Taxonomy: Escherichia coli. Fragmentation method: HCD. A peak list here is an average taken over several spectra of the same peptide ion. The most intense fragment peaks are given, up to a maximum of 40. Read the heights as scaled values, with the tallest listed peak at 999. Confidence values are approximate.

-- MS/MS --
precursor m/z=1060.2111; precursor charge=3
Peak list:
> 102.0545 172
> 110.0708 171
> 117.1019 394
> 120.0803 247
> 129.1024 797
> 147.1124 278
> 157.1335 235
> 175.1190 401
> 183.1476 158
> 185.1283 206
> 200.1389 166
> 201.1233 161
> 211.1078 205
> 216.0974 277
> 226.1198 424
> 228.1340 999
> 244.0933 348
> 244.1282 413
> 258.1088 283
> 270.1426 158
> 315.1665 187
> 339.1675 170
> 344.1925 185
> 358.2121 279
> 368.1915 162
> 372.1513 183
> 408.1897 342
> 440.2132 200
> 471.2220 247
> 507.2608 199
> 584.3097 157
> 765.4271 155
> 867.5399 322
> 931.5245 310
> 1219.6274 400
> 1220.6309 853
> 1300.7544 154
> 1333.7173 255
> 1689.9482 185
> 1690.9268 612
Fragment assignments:
  147.11 y1
  408.19 y3
  507.26 y4
  931.52 y8
  228.13 b2
  471.22 b4
  584.31 b5
  129.10 y1-H2O
  244.13 y2-NH3
  344.19 y3-CH4SO
  867.54 y8-CH4SO
  211.11 b2-NH3
  339.17 b3-H2O
  200.14 a2
  372.15 internal-QEN
  102.05 E immonium
  110.07 H immonium
What it could be: {"VQENIEAVN(+0.98)TVLEEIDAHEIPTLLVM(+15.99)NK": "fairly confident"}
Mods: deamidation on N9 and oxidation on M26
Chemical formula: C138H228N34O49S
Monoisotopic mass: 3177.6115 Da
Cleavages seen: 7 of 27
Source protein: GTPase HflX (hflX, P25519)
Protein's organism: Escherichia coli
Order taken from the database: V1-Q2, E3-N4, E6-I20, P21-L24, M26-N27